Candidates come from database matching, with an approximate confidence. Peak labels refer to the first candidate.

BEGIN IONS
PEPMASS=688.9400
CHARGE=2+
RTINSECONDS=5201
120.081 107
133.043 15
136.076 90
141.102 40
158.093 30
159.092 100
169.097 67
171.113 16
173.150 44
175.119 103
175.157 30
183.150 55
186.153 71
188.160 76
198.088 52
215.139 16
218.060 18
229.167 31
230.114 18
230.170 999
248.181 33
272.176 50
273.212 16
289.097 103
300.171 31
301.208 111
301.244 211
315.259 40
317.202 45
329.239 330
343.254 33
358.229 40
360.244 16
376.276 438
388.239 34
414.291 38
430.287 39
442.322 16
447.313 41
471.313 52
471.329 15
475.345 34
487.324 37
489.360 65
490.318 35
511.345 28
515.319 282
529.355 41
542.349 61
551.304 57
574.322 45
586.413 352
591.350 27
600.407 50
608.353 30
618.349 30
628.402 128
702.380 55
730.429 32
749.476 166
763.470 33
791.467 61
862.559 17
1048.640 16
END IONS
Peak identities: y1 +K[TMT6plex] at 376.276, y2 +I at 489.360, y3 +P at 586.413, y4 +Y at 749.476, y5 +I at 862.559, y6 +W at 1048.640, b1 +[TMT6plex]-V at 329.239, b2 +W at 515.319, b3 +I at 628.402, b4 +Y at 791.467, a1 at 301.244, a2 at 487.324, a3 at 600.407, a4 at 763.470, int(WI-CO) at 272.176, int(WI) at 300.171, immonium Y at 136.076, immonium W at 159.092, whole tag at 230.170
Leading candidate: [TMT6plex]-VWIYPIK[TMT6plex]
Posterior probability: 99%
Modified residues: a TMT 6/10/11-plex tag on the N-terminus and a TMT 6/10/11-plex tag on K7
Molecular formula: C64[13C]8H111N11[15N]2O13
Error: +1.5 ppm
Share of listed intensity explained: 64%
Bonds covered: 6 of 6
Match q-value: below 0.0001
From protein: Mitochondrial amidoxime reducing component 2 (Mtarc2, Q922Q1)
Residues: 60-66
Species: Mus musculus
Observed mass: 1375.865 Da
Residues whose order the peaks leave open: none

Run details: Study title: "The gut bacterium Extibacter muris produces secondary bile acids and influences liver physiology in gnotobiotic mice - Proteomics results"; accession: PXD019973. Organism: Mus musculus. The sample: material: liver. The proteins were cleaved with trypsin. The mass spectrometer was Q Exactive HF.